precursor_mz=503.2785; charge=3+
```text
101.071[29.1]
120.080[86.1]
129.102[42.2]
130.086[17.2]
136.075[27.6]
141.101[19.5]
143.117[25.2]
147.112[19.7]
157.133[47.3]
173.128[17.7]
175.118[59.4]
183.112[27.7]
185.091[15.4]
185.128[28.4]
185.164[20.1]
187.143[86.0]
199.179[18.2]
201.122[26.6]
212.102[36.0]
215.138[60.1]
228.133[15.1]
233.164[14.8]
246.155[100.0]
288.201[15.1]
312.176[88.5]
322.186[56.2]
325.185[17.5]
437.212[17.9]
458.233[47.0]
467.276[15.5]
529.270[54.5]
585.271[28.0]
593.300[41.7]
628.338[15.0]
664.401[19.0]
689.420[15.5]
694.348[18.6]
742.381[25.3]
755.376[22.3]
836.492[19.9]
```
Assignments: 175.12 = y1 +R | 246.16 = y2 +A | 458.23 = y4 +PD | 529.27 = y5 +A | 628.34 = y6 +V | 742.38 = y7 +N | 215.14 = b2 +TI | 187.14 = a2 | 325.19 = internal PNL | 101.07 = imm Q
Peptide call: TIVPNLQNVAPDAR - 0.99
PTMs: none
Mass error: -1.2 ppm
Share of listed intensity explained: 36%
Cleavages seen: 7 of 13
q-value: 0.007
Neutral mass: 1506.814 Da
Order taken from the database: T1-I2, V3-Q7, P11-D12

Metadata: Sample conditions: organism: Homo sapiens; material: ancient dental calculus; protein fraction: insoluble (GuHCl). Cleaved with trypsin.